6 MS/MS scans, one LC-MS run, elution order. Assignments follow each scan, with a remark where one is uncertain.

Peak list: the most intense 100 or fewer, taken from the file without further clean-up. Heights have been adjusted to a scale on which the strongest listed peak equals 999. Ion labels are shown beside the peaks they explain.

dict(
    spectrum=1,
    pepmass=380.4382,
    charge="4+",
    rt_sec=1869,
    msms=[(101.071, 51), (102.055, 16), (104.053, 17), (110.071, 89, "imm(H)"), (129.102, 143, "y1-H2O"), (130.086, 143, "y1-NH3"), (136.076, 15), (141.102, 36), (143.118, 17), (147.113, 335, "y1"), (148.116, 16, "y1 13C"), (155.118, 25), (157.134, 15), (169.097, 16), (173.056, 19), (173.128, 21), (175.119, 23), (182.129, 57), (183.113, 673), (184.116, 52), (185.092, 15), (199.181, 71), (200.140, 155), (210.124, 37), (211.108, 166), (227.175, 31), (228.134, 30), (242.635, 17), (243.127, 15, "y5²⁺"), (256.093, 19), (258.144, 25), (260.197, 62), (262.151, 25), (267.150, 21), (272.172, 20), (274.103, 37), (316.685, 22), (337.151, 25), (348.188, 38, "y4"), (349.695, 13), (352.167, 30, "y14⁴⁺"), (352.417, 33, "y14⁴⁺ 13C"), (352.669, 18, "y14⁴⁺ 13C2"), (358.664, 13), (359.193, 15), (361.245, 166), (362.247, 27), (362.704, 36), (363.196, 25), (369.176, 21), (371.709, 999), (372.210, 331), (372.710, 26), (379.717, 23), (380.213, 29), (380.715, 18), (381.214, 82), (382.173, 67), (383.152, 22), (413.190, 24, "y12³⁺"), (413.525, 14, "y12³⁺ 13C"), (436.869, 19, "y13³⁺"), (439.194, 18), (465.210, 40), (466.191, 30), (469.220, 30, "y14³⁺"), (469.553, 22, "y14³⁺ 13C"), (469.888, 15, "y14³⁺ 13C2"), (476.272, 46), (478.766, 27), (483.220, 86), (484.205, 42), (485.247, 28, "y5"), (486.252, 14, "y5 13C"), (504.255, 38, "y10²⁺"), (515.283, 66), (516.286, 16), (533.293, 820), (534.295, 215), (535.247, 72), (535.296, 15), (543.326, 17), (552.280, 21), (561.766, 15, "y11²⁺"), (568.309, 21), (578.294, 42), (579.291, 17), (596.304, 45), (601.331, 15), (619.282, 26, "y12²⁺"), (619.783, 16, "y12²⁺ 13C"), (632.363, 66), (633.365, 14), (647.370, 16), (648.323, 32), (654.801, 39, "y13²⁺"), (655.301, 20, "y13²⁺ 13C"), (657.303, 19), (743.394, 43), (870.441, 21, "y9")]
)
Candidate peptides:
1. LPAN[Deamidated]DHGNTLHGGSK, 90%
Matched intensity: 18%

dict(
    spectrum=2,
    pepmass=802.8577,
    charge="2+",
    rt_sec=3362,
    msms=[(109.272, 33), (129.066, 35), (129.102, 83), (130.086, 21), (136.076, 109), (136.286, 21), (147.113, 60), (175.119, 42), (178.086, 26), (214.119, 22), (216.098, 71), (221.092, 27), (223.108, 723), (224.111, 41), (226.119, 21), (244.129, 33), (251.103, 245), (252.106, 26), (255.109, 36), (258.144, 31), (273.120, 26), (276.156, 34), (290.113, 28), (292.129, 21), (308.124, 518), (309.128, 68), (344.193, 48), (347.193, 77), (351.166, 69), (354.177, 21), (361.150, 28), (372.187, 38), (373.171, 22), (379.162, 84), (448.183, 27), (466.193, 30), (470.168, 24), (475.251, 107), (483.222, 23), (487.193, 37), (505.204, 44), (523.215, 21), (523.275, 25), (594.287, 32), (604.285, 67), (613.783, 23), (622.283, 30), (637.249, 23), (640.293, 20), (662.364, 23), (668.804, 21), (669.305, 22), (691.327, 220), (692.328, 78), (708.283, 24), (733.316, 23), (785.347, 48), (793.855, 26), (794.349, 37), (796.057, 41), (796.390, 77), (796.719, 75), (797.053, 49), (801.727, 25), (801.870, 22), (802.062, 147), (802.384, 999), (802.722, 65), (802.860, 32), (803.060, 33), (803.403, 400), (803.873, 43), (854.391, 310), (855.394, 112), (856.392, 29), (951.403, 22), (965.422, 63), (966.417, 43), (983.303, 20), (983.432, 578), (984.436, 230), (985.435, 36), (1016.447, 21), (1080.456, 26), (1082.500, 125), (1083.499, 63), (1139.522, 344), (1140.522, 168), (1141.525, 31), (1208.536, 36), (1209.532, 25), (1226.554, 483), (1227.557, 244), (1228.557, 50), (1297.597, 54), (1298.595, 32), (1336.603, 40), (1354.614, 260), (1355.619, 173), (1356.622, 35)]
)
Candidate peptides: unknown

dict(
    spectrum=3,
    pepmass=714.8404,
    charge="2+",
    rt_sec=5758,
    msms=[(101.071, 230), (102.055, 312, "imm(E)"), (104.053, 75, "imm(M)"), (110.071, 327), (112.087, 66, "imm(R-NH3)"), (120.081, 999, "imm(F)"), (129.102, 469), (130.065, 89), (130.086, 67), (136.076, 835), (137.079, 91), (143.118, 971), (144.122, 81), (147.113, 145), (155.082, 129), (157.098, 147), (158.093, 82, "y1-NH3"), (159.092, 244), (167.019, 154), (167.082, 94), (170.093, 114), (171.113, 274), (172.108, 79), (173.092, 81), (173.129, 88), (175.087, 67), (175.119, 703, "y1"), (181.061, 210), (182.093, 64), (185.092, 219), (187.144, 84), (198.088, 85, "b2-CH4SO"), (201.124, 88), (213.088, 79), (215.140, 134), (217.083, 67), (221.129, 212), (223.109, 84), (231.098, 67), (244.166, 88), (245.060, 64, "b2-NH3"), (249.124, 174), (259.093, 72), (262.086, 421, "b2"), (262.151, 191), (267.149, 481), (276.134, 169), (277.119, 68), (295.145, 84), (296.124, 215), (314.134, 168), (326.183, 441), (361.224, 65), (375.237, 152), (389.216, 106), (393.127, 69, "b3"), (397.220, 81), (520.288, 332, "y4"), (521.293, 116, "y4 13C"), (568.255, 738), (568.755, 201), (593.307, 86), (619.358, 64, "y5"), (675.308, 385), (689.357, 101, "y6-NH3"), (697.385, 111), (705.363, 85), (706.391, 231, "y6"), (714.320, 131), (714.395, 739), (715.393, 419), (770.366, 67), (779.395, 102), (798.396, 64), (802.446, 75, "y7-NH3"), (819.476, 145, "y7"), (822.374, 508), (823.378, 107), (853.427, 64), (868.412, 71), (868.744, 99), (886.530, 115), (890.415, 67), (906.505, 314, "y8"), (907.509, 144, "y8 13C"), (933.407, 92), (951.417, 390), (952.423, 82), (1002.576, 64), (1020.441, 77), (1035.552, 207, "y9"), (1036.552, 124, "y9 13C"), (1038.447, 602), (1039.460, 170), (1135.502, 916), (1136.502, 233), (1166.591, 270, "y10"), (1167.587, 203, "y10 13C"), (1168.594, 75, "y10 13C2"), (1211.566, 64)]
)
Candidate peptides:
1. NM[Oxidation]MESLSVPTFR selected as M+1, 99%
Matched intensity: 25%

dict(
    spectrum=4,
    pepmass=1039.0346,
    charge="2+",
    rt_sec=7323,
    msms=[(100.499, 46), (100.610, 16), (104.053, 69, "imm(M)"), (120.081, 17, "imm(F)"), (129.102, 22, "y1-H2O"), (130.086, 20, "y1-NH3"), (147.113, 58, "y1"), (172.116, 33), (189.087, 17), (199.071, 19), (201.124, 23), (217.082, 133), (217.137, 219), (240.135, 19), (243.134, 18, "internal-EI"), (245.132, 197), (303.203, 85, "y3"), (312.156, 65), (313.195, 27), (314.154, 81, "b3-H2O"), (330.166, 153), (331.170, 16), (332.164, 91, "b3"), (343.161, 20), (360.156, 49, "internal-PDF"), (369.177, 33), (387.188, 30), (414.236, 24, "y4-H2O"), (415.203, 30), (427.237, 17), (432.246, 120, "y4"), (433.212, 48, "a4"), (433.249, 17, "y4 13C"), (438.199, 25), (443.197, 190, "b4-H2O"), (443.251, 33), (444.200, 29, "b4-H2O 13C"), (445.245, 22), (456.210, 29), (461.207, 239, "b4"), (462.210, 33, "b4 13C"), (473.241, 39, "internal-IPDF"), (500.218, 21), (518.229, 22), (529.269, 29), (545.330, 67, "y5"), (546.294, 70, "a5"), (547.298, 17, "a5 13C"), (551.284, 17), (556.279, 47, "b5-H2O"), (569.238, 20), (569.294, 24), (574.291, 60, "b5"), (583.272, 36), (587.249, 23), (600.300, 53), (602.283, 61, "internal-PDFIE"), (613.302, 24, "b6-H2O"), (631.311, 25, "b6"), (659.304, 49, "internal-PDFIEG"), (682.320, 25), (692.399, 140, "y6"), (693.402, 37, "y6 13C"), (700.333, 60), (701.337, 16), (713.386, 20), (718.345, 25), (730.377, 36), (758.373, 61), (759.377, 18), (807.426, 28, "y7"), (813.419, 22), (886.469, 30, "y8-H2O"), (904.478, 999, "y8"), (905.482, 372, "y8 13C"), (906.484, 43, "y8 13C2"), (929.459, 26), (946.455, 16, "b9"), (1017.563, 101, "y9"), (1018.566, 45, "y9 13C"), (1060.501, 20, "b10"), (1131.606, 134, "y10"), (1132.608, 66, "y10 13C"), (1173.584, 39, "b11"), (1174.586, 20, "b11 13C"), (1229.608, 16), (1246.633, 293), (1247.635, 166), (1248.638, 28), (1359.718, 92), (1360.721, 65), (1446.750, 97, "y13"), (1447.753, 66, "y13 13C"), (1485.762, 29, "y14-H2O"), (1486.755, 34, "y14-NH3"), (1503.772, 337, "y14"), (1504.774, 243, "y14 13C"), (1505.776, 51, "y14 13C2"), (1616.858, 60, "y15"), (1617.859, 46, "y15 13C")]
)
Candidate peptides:
1. M[Oxidation]LAEIGTAE[Methyl]NIPDFIEGVK, 85%
Matched intensity: 66%

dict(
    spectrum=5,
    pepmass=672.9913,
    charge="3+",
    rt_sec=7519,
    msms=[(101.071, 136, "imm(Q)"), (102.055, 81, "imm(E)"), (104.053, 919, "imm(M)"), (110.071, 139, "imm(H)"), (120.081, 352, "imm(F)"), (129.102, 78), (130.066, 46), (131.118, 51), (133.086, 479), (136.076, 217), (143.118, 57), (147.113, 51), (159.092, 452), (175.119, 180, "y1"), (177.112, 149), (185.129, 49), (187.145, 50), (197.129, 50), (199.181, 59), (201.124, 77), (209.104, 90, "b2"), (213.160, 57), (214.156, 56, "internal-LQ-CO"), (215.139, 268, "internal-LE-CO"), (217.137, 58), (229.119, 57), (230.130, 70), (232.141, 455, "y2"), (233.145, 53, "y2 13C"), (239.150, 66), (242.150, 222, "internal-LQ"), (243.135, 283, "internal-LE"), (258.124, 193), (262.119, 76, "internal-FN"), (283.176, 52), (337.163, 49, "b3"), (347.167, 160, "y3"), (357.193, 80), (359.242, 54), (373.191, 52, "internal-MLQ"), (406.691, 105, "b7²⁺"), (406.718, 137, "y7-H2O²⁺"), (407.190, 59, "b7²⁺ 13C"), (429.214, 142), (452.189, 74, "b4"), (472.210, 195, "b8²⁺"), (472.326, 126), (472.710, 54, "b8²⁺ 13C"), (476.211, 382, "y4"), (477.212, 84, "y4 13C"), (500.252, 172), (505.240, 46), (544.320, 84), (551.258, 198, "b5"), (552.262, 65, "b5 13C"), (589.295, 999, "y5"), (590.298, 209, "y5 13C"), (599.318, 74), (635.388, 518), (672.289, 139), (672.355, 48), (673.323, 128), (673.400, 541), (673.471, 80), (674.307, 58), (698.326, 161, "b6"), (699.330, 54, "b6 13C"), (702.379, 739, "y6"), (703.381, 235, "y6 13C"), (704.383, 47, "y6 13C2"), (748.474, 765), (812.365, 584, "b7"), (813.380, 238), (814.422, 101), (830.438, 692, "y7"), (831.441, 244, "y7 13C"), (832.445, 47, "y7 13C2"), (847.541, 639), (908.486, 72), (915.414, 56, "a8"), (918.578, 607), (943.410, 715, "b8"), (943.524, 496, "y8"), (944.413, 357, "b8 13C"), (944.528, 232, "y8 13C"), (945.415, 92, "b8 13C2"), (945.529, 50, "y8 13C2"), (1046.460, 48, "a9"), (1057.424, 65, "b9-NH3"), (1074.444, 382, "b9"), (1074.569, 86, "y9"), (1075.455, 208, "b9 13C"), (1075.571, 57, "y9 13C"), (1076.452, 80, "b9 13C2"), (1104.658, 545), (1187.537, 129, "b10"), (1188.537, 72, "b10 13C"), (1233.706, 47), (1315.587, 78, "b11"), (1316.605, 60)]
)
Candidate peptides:
1. AHQDVFNMMLQILEDGR, 75%

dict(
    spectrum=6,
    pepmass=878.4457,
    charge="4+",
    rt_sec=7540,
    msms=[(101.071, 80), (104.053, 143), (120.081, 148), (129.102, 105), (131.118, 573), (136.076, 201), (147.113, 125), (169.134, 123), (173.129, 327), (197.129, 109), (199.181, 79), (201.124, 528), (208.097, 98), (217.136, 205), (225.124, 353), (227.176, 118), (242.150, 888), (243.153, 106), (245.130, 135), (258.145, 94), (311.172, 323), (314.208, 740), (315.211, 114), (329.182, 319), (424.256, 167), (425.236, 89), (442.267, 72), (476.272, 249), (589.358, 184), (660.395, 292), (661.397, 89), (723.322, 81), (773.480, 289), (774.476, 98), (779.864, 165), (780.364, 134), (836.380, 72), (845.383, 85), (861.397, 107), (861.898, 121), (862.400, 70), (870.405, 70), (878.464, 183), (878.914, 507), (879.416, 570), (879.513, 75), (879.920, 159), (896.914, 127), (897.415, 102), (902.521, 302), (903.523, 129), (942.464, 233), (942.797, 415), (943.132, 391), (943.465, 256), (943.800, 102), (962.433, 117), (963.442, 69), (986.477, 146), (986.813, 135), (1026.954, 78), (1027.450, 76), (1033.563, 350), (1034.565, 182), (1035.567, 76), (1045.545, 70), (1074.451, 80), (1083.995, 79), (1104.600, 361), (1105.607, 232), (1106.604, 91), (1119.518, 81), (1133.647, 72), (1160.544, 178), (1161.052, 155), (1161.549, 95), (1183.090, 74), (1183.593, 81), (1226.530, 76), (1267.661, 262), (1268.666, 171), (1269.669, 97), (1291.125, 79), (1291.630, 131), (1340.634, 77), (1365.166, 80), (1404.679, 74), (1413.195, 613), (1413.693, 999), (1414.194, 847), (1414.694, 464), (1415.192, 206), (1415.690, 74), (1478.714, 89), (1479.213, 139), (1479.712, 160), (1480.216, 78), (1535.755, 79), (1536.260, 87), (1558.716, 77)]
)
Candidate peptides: no reliable match

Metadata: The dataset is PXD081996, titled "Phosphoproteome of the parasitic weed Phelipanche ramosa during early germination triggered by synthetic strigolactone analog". Proteins were proteolysed with trypsin. Spectra were acquired by HCD fragmentation; the instrument was Orbitrap Exploris 240.